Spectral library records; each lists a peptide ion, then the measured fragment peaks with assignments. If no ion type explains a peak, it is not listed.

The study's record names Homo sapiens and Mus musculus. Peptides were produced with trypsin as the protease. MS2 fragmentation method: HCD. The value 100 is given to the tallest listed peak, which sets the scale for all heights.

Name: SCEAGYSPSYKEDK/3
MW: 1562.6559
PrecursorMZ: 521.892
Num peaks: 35
129.066 8 int(AG)
129.102 38 y1-H2O
130.085 13 y1-NH3
136.075 81 imm Y
147.112 20 y1
157.096 8 int(SP-CO)
163.053 94 a2
185.091 12 int(SP)
191.049 60 b2
193.096 35 int(GY-CO)
221.092 16 int(GY)
223.107 9 int(YS-CO)
233.058 10 int(CE)
251.103 11 int(YS)
262.140 16 y2
302.081 7 b3-H2O
308.125 11 int(GYS)
320.090 21 b3
391.125 7 b4
424.716 9 y7-H2O^2+
433.716 43 y7^2+
468.225 12 y8-H2O^2+
477.232 52 y8^2+
501.265 8 y4-H2O
519.269 11 y4
587.275 28 y10^2+
613.789 9 y11-H2O^2+
622.790 17 y11^2+
682.341 18 y5
720.317 11 int(PSYKED)
769.373 22 y6
848.404 7 y7-H2O
866.424 100 y7
953.452 42 y8
1173.550 8 y10
Chance of being right: 0.99

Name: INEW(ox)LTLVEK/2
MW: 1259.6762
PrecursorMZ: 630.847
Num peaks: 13
129.102 54 y1-H2O
130.086 16 y1-NH3
147.113 32 y1
159.091 100 imm W
200.139 7 a2
228.134 17 b2
357.179 7 b3
375.223 6 y3
589.357 11 y5
702.442 15 y6
904.511 13 y7
1033.559 13 y8
1147.600 11 y9
Chance of being right: 0.90

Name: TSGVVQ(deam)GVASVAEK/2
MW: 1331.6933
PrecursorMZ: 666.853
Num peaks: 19
129.102 62 y1-H2O
130.087 14 y1-NH3
147.113 33 y1
161.092 15 a2
171.076 10 b2-H2O
189.087 14 b2
228.098 23 b3-H2O
244.129 8 int(SGV)
246.107 33 b3
317.181 36 a4
345.179 36 b4
494.766 10 y10^2+
533.297 12 y5
604.328 20 y6
760.414 8 y8
871.457 10 y9-H2O
889.463 100 y9
988.529 93 y10
1144.622 16 y12
Chance of being right: 0.99